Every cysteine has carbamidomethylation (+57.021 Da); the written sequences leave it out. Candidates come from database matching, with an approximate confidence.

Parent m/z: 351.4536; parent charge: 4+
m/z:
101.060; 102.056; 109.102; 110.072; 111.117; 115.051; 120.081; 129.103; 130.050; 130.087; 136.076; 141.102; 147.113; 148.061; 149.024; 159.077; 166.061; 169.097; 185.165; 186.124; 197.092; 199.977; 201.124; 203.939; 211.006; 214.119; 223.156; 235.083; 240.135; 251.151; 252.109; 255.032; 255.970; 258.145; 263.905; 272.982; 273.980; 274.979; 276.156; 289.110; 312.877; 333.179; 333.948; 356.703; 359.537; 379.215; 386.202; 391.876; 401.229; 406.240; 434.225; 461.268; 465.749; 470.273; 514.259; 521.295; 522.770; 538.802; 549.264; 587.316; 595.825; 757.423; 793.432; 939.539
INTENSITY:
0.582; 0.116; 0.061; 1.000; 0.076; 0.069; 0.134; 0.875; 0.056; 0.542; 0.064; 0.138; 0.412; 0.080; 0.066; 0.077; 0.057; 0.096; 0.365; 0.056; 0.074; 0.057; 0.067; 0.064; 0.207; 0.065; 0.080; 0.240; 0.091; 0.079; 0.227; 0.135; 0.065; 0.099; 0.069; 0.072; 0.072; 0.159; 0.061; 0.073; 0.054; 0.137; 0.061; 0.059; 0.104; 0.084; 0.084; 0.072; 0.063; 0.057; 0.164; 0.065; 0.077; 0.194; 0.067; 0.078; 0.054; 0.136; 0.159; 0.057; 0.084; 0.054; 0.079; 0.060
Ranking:
  LVNHIRVHTGEK (confidence 0.50)
  LVNHLRVHTGEK (confidence 0.50)
Precursor neutral mass: 1401.785 Da
Assigned peaks (first sequence): 110.07 [imm. H]; 129.10 [y(1)-H2O]; 130.09 [y(1)-NH3]; 147.11 [y(1)]; 185.17 [a(2)]; 470.27 [y(8)(2+)]; 434.23 [y(4)]; 333.18 [y(3)]; 538.80 [y(9)(2+)]; 102.06 [imm. E]; 359.54 [y(9)(3+)]; 258.15 [y(2)-H2O]; 595.83 [y(10)(2+)]; 521.30 [internal-NHIR]; 461.27 [y(8)-H2O(2+)]; 276.16 [y(2)]; 939.54 [y(8)]; 587.32 [y(10)-NH3(2+)]

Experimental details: The sample originates from Homo sapiens. The study develops a proteomic method to map SUMO2 modification sites on a proteome-wide scale. Human cells expressing 6His-tagged SUMO2 with a T90K mutation were used; SUMO2-conjugated proteins were purified and digested, and diGly-lysine remnant peptides were immunoprecipitated and analysed by LC-MS/MS, with heat shock among the conditions. Ni-NTA purification of 6His-SUMO2(T90K) conjugates from HEK293 cell lysates, Lys-C (optionally Glu-C) digestion, anti-diGly-lysine peptide immunoprecipitation, LC-MS/MS on Q Exactive. Experimental condition: material: cells; method: Q Exactive LC-MS/MS. The peptide ions were fragmented by HCD.